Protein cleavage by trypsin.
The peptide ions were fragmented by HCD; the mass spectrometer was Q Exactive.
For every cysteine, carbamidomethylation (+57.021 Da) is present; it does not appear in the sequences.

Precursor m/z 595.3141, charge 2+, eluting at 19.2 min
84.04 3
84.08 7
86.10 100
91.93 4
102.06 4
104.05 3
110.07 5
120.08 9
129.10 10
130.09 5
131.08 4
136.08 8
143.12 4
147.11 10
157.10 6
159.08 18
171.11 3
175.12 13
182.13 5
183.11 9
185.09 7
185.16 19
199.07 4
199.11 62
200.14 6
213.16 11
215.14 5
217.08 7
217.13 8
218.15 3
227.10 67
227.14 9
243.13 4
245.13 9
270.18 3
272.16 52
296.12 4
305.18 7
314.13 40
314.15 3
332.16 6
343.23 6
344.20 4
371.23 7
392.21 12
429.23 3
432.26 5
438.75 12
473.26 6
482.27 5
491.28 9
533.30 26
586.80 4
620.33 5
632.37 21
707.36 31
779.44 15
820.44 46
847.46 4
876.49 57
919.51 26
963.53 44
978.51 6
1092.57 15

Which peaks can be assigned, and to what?
175.12 is y1; 432.26 is y4; 533.30 is y5; 632.37 is y6; 779.44 is y7; 876.49 is y8; 438.75 is y8²⁺; 963.53 is y9; 482.27 is y9²⁺; 1092.57 is y10; 227.10 is b2; 314.13 is b3; 473.26 is y9-H2O²⁺; 296.12 is b3-H2O; 199.11 is a2; 586.80 is p-NH3²⁺; 143.12 is int GI-CO; 157.10 is int SP-CO; 171.11 is int GI; 185.09 is int SP; 199.07 is int ES-H2O; 217.08 is int ES; 217.13 is int PF-CO; 245.13 is int PF; 314.15 is int SPF-H2O; 332.16 is int SPF; 344.20 is int PFV; 84.04 is imm. E-H2O; 86.10 is imm. L/I; 102.06 is imm. E; 120.08 is imm. F

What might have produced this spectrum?
  PESPFVTSGIR (high, 99%)